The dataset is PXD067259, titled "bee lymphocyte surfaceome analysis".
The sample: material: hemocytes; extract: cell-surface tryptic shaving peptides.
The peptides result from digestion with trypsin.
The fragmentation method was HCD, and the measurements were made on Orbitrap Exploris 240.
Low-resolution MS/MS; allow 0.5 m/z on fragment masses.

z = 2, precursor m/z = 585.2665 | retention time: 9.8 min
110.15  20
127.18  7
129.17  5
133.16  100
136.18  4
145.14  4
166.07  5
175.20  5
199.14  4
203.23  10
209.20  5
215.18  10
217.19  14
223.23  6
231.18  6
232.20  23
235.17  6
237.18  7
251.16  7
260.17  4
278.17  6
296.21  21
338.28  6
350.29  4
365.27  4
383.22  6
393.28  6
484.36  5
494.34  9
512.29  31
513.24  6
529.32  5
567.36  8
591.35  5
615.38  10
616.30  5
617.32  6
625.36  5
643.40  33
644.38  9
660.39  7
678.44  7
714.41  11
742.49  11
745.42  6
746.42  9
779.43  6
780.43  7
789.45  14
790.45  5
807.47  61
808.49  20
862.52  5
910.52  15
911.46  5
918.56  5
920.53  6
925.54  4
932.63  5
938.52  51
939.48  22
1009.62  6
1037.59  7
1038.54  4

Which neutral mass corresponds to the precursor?
It is 1168.518 Da, since (m/z − 1.00728) × 2 gives that value.

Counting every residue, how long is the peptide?
The peptide is 11 residues long.

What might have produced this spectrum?
ASHPPTSEMVN (confidence 99%)

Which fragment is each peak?
110.15,imm H
133.16,y1
215.18,y2-NH3
232.20,y2
278.17,b3-H2O
296.21,b3
365.27,a4
393.28,b4
591.35,b6
660.39,b7-H2O
678.44,b7
779.43,a8
789.45,b8-H2O
790.45,b8-H2O M+1
807.47,b8
808.49,b8 M+1
910.52,a9
920.53,b9-H2O
938.52,b9
939.48,b9 M+1
1037.59,b10
1038.54,b10 M+1

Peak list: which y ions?
y1 and y2.

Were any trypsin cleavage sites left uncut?
Missed sites: 0.